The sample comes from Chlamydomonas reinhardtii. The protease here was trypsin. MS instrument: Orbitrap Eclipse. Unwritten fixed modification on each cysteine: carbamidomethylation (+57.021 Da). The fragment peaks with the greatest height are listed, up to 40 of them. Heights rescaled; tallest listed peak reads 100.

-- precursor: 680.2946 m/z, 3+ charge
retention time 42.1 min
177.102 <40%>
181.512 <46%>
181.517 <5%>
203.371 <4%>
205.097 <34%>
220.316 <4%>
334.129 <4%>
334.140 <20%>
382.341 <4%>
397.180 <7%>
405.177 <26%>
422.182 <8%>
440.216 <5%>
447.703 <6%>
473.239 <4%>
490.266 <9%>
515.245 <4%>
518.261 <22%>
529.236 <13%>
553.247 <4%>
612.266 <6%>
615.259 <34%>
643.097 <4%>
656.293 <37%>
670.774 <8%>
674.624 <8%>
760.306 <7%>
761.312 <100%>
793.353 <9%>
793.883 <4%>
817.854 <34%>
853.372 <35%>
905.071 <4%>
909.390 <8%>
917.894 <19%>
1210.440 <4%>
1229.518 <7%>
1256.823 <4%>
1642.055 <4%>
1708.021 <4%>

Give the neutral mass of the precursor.
Applying (m/z − 1.00728) × 3 yields 2037.862 Da.

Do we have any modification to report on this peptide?
No, nothing to report.

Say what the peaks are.
422.182 y3; 656.293 y5; 793.353 y6; 397.180 y6^2+; 447.703 y7^2+; 529.236 y8^2+; 1229.518 y10; 615.259 y10^2+; 761.312 y12^2+; 817.854 y13^2+; 853.372 y14^2+; 917.894 y15^2+; 612.266 y15^3+; 205.097 b2; 334.140 b3; 405.177 b4; 518.261 b5; 670.774 y11-H2O^2+; 909.390 y15-NH3^2+; 177.102 a2; 490.266 a5; 674.624 prec-NH3^3+

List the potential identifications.
GFEALYEGDYTHPHSCR 0.99